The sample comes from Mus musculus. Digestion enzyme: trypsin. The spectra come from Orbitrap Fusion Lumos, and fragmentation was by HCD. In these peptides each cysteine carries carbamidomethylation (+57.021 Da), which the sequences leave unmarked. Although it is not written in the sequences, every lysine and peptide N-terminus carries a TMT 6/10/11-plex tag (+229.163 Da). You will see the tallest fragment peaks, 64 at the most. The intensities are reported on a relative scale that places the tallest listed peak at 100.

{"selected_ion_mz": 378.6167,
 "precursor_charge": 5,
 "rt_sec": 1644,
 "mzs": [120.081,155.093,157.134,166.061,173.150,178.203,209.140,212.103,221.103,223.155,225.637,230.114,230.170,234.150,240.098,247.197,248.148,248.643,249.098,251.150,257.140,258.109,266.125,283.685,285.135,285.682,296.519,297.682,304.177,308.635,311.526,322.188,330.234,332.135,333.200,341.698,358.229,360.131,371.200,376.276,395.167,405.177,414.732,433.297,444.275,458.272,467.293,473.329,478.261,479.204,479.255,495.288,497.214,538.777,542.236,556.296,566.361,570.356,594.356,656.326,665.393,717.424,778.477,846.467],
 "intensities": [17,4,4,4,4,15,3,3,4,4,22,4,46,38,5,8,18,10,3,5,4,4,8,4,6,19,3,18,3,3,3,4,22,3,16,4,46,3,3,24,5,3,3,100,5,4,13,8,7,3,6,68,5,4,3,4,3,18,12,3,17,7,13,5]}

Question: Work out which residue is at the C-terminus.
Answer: Lysine, K.

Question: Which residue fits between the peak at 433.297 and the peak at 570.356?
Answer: Gap: 137.059 | Match: histidine (H) | Residue mass: 137.059

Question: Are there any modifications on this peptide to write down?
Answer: No.

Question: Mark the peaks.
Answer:
mz,ion
376.276,y1 +K
433.297,y2 +G
570.356,y3 +H
285.682,y3++
717.424,y4 +F
846.467,y5 +E
556.296,y7++ +HQ
371.200,y7+++
358.229,b1 +Q
495.288,b2 +H
248.148,b2++
594.356,b3 +V
297.682,b3++
665.393,b4 +A
333.200,b4++
778.477,b5 +L
458.272,b6++ +H
414.732,y5-H2O++
479.255,y6-NH3++
478.261,b2-NH3
330.234,a1
467.293,a2
566.361,a3
223.155,int LH-CO
230.114,int QE-CO
240.098,int QE-H2O
251.150,int LH
257.140,int FH-CO
258.109,int QE
266.125,int HQ
285.135,int FH
322.188,int ALH
395.167,int HQE
405.177,int QEF
542.236,int HQEF
120.081,imm F
230.170,cleaved tag

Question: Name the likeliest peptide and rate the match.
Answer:
1) QHVALHQEFHGK 99%

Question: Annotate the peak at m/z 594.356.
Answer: That peak, m/z 594.356, is b3: the first 3 residues (QHV), charge 1+.

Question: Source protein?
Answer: Protein FMC1 homolog (Fmc1, Q9CR13), residues 75 to 86.

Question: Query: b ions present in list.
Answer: b1, b2, b3, b4, b5 and b6.